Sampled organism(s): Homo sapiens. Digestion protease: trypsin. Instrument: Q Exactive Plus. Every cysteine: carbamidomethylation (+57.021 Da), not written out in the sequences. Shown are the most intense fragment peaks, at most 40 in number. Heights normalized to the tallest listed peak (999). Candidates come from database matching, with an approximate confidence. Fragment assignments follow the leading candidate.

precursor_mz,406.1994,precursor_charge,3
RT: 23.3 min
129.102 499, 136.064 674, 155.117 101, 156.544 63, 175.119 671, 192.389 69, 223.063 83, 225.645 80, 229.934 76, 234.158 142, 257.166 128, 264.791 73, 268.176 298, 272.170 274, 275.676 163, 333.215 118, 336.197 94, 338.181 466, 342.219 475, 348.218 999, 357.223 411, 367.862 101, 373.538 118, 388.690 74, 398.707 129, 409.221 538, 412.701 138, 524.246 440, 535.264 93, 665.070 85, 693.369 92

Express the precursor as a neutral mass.
Neutral mass = 3 × (m/z − 1.00728) = 1215.576 Da.

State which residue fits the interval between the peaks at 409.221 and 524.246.
The interval measures 115.025 and matches aspartate (D), residue mass 115.027.

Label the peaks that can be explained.
175.12 [y(1)], 338.18 [y(2)], 409.22 [y(3)], 524.25 [y(4)], 268.18 [b(2)-17], 234.16 [b(4)-98^2], 373.54 [prec-98^3]

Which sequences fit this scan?
1. KRLS(ph)QDAYR	secure, 99%

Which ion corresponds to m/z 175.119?
mz=175.119; ion=y(1); description=the last residue (R), charge 1+